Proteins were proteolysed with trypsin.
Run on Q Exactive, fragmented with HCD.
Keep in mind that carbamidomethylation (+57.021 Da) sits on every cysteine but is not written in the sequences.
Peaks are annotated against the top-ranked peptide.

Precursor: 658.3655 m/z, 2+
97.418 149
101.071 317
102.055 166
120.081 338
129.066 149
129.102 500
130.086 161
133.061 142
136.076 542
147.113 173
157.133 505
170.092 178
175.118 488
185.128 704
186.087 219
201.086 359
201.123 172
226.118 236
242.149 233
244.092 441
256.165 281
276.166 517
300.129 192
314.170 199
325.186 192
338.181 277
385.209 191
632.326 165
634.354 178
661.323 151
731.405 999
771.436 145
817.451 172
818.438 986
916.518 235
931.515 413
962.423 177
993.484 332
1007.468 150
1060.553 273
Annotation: 175.118 is y1 +R | 634.354 is y6 | 731.405 is y7 +P | 818.438 is y8 +S | 931.515 is y9 +L | 1060.553 is y10 +E | 185.128 is b2 +AL | 256.165 is b3 +A | 385.209 is b4 +E | 157.133 is a2 | 201.086 is AE internal | 201.123 is LS internal | 314.170 is LAE internal | 102.055 is Imm-E
Proposed peptide: ALAELSPATSLSR
Est. probability: 99%
Close rivals: none
Molecular formula: C56H98N16O20 | Error: +1.6 ppm | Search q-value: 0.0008